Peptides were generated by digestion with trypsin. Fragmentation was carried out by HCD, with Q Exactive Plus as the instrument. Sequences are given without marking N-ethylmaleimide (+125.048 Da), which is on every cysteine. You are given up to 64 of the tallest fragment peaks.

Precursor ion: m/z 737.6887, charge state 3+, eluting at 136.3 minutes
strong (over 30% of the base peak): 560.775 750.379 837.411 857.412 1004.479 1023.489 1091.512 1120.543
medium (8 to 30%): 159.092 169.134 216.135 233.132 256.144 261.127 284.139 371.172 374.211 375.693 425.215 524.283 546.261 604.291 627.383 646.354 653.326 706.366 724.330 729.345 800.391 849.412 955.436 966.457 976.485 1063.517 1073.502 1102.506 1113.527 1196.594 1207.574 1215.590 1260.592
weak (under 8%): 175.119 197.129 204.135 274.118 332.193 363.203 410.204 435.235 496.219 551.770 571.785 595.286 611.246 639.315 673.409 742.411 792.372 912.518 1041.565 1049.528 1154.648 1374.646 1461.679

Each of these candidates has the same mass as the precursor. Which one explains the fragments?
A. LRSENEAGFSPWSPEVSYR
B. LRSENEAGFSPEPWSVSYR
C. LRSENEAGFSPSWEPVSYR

Candidate A.

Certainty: 0.99
Peak annotations:
175.119  y1
425.215  y3
524.283  y4
653.326  y5
750.379  y6
375.693  y6++
837.411  y7
1023.489  y8
1120.543  y9
560.775  y9++
1207.574  y10
604.291  y10++
800.391  b7
857.412  b8
1004.479  b9
1091.512  b10
546.261  b10++
1374.646  b12
1461.679  b13
410.204  y7-H2O++
551.770  y9-H2O++
595.286  y10-H2O++
1073.502  b10-H2O
976.485  a9
1063.517  a10
256.144  PW-CO internal
274.118  WS internal
284.139  PW internal
371.172  SPW internal
159.092  immonium W